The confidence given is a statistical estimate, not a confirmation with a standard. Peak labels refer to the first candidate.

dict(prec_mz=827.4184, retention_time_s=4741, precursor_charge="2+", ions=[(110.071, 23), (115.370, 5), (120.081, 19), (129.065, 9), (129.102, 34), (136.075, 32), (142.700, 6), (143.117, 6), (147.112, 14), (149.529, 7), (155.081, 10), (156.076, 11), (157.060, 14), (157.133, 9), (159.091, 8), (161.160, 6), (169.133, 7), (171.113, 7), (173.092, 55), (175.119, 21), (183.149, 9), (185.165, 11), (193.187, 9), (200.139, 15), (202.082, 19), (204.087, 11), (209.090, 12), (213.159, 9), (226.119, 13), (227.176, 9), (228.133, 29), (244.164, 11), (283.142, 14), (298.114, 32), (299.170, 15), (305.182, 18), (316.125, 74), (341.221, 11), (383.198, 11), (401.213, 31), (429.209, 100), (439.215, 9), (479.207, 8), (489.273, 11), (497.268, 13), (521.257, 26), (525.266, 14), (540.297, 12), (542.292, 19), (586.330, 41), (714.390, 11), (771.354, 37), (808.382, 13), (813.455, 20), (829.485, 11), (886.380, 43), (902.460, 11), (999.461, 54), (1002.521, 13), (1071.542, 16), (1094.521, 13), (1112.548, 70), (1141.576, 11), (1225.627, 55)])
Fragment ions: [(129.102, "y1-H2O"), (136.075, "imm Y"), (147.112, "y1"), (200.139, "y2-H2O"), (202.082, "b2"), (227.176, "int(II)"), (228.133, "int(NI)"), (298.114, "b3-H2O"), (305.182, "y3"), (316.125, "b3"), (401.213, "a4"), (429.209, "b4"), (521.257, "y5"), (525.266, "b5-NH3"), (542.292, "b5"), (771.354, "y7"), (886.380, "y8"), (999.461, "y9"), (1112.548, "y10"), (1225.627, "y11")]
Candidate: [+57.0215]-GSNIIILDSYTDSAK 70%; none of these 30%
Observed mass: 1652.822 Da

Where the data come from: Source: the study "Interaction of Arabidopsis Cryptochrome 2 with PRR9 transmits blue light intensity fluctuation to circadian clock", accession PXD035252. The sample is from Arabidopsis thaliana. The sample: genotype: PRR9:PRR9-GFP transgenic; material: seedlings; treatment: blue light 40 µmol m-2 s-1; time: 5 h blue light from ZT0 (ZT5); medium: MS medium with 3% sucrose; extract: GFP-Trap immunoprecipitation of PRR9-GFP, on-bead trypsin digest. Proteins were proteolysed with trypsin. Peptides were fragmented with HCD and the spectra were recorded on Orbitrap Fusion Lumos.